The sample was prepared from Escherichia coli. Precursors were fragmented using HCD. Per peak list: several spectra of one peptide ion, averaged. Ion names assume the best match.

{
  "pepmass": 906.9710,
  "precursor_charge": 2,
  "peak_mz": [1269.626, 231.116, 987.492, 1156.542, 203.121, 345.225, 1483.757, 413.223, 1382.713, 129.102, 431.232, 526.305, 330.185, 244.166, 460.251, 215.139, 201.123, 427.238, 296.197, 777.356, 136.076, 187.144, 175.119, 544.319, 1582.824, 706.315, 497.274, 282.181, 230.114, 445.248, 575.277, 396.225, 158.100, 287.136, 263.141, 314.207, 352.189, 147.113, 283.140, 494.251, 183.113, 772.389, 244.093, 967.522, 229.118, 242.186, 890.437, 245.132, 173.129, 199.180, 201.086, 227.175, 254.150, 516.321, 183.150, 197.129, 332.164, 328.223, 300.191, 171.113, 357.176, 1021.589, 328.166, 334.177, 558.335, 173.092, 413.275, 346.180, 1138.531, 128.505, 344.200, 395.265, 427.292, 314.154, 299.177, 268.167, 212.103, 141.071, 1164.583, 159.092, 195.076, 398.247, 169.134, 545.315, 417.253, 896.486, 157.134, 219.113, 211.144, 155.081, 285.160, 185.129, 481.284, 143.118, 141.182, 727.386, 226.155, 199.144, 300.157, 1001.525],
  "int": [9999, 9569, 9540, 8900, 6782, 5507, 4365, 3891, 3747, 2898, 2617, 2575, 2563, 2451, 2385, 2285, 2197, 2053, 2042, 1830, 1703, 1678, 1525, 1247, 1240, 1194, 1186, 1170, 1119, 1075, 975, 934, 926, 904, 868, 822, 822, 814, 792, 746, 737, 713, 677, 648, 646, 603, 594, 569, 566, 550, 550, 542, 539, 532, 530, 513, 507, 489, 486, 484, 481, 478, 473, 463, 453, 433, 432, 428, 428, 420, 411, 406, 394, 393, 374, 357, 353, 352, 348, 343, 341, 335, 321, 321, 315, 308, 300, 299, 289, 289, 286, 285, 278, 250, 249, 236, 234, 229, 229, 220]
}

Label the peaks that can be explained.
175.119 (y1 +R) | 345.225 (y3 +GL) | 460.251 (y4 +D) | 575.277 (y5 +D) | 706.315 (y6 +M) | 777.356 (y7 +A) | 890.437 (y8 +I) | 1156.542 (y10 +HP[+31.9898]) | 1269.626 (y11 +I) | 1382.713 (y12 +L) | 1483.757 (y13 +T) | 1582.824 (y14 +V) | 231.116 (b2 +MV) | 330.185 (b3 +V) | 431.232 (b4 +T) | 544.319 (b5 +L) | 1138.531 (y10-H2O) | 413.223 (b4-H2O) | 526.305 (b5-H2O) | 545.315 (b10-H2O 2+) | 203.121 (a2) | 516.321 (a5) | 143.118 (int. GL-CO) | 157.134 (int. IA-CO) | 171.113 (int. GL) | 173.129 (int. VT-CO) | 183.113 (int. VT-H2O) | 185.129 (int. IA) | 187.144 (int. TL-CO) | 197.129 (int. TL-H2O) | 199.144 (int. VV) | 199.180 (int. LI-CO) | 201.123 (int. VT) | 215.139 (int. TL) | 227.175 (int. LI) | 282.181 (int. VVT-H2O) | 296.197 (int. VTL-H2O) | 300.191 (int. VVT) | 314.207 (int. VTL) | 328.223 (int. TLI) | 413.275 (int. VVTL) | 427.292 (int. VTLI)

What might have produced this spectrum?
MVVTLIHP[+31.9898]IAMDDGLR - 99%

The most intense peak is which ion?
The peak at m/z 1269.626 comes from y11, that is, the last 11 residues (IHPIAMDDGLR), charge 1+.

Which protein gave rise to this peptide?
Elongation factor Tu 2 (tufB, P0CE48), residues 359 to 374; the same sequence is also encoded elsewhere (other genes: 1).